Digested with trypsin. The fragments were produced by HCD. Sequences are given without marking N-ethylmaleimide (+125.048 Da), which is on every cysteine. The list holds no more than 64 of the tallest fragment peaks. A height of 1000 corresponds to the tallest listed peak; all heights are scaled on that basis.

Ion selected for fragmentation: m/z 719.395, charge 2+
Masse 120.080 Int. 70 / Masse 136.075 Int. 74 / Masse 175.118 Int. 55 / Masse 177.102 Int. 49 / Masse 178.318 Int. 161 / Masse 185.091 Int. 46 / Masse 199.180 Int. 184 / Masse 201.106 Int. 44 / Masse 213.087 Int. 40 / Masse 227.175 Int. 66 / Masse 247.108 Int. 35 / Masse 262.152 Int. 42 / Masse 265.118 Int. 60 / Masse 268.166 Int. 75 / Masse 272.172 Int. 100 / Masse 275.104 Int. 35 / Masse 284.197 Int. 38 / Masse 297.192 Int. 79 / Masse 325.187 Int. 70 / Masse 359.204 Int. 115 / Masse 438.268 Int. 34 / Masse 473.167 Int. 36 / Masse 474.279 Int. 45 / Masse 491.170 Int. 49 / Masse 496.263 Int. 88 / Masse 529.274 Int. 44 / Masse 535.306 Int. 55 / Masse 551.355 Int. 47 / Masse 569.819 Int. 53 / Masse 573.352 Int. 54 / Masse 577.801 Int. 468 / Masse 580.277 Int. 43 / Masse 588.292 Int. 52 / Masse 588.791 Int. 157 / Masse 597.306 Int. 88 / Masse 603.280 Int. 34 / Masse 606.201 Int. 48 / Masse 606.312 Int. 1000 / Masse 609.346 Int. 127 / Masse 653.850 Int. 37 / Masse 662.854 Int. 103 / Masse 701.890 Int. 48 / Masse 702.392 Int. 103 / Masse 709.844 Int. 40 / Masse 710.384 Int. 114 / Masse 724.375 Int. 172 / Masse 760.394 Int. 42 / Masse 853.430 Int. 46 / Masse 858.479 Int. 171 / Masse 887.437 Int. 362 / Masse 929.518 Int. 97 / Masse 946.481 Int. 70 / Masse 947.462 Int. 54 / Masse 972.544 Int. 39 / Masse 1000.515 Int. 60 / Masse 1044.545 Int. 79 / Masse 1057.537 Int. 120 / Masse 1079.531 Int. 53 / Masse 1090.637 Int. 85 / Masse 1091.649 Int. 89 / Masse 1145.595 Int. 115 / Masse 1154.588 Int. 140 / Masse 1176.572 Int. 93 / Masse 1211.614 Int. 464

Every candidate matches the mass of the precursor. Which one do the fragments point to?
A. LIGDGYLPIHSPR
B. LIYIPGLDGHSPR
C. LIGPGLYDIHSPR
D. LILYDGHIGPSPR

Choice C (LIGPGLYDIHSPR). Per candidate, the matched b and y ions number 12 for A, 8 for B, 19 for C and 7 for D.

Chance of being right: 99%
What each peak is: imm. Y 136.075, y1 175.118, internal SP 185.091, a2 199.180, b2 227.175, internal IGP 268.166, y2 272.172, b3 284.197, internal IGPG 325.187, y3 359.204, b5 438.268, y4 496.263, y9²⁺ 529.274, b6 551.355, y10²⁺ 577.801, y11-H2O²⁺ 597.306, y11²⁺ 606.312, y5 609.346, y12-H2O²⁺ 653.850, y12²⁺ 662.854, parent-H2O²⁺ 710.384, y6 724.375, y7 887.437, y8 1000.515, y9 1057.537, y10 1154.588, y11 1211.614